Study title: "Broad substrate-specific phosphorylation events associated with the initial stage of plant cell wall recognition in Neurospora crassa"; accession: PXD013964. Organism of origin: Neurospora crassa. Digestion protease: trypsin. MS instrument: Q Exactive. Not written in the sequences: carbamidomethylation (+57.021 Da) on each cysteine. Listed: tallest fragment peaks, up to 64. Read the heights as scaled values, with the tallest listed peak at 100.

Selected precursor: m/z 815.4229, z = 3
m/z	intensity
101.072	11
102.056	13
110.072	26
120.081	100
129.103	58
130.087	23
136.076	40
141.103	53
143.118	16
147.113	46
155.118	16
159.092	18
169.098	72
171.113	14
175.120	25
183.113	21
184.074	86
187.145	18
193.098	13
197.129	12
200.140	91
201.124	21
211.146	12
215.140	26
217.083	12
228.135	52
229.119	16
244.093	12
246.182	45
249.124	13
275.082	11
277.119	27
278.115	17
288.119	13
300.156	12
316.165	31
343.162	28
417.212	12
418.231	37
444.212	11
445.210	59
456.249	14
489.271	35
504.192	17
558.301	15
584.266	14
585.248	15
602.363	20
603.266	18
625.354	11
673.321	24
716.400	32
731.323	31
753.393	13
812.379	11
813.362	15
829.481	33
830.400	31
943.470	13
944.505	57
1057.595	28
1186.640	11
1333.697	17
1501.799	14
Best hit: NIDTSAEVIPAFEIDLNLAGDVK, probability 0.99
Modified residues: none
Calculated monoisotopic mass: 2443.2482 Da
Error: -0.6 ppm
Bond coverage: 16 of 22
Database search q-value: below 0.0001
Protein: glutamate--tRNA ligase (NCU08894, Q1K698)
Protein's organism: Neurospora crassa
Precursor neutral mass: 2443.247 Da
Fragment ions: 102.056 is Imm-E, 120.081 is Imm-F, 129.103 is y1-H2O, 130.087 is y1-NH3, 141.103 is internal-PA-CO, 147.113 is y1, 169.098 is internal-PA, 200.140 is a2, 201.124 is internal-ID-CO, 211.146 is internal-IP, 217.083 is internal-DT, 228.135 is b2, 229.119 is internal-ID, 244.093 is internal-AGD, 246.182 is y2, 249.124 is internal-FE-CO, 277.119 is internal-FE, 288.119 is internal-SAE, 300.156 is internal-AEV, 316.165 is internal-PAF, 343.162 is b3, 418.231 is y4, 444.212 is b4, 445.210 is internal-PAFE, 456.249 is internal-IDLN, 489.271 is y5, 584.266 is b6-H2O, 585.248 is b6-NH3, 673.321 is internal-PAFEID, 716.400 is y7, 731.323 is b7, 812.379 is b8-H2O, 813.362 is b8-NH3, 829.481 is y8, 830.400 is b8, 943.470 is b9, 944.505 is y9, 1057.595 is y10, 1186.640 is y11, 1333.697 is y12, 1501.799 is y14